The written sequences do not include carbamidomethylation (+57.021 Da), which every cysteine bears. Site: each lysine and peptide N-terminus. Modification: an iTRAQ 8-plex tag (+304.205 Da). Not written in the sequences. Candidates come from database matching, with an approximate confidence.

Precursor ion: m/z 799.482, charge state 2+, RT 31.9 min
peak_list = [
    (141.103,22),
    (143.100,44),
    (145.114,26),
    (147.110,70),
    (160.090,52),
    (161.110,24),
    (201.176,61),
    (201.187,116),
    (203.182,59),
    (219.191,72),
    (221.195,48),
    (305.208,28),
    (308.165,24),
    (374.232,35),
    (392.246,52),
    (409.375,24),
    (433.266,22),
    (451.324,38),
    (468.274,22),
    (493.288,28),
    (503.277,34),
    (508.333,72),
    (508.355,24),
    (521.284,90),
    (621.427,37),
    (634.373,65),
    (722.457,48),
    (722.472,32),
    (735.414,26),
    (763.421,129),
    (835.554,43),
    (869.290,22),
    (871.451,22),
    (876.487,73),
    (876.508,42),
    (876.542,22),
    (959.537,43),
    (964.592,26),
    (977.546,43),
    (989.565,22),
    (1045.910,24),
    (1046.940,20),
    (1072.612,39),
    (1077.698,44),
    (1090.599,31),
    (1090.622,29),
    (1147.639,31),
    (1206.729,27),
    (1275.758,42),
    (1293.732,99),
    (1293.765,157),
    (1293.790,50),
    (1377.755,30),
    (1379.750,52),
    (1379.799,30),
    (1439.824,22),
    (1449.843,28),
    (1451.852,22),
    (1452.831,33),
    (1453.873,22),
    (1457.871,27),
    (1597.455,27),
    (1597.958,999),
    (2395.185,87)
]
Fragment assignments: y1 +K = 451.324; y2 +G = 508.333; y3 +L = 621.427; y4 +T = 722.472; y5 +L = 835.554; y6 +E = 964.592; y7 +L = 1077.698; y8 +E = 1206.729; b1 +S = 392.246; b2 +E = 521.284; b3 +L = 634.373; b4 +E = 763.421; b5 +L = 876.508; b6 +T = 977.546; b7 +L = 1090.622; b8 +G = 1147.639; b2-H2O = 503.277; b6-H2O = 959.537; b7-H2O = 1072.612; a2 = 493.288; precursor = 1597.958
Peptide call: SELELTLGK (0.99)
Calculated monoisotopic mass: 1596.9548 Da | Explained intensity: 52% | Cleavages seen: 8 of 8 | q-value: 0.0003 | Residues whose order the peaks leave open: none

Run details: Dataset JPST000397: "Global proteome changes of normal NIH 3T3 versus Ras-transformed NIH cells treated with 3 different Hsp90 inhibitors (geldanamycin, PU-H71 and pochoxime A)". Sampled organism(s): Mus musculus. Experimental condition: material: cultured fibroblast cells; time: 24 h treatment; medium: DMEM with 10% fetal bovine serum; mixed in run: normal NIH-3T3 and Ras-transformed NIH-3T3 cells treated with vehicle (DMSO), geldanamycin, PU-H71 or pochoxime A. The digestion used trypsin. MS/MS acquired on TripleTOF 5600.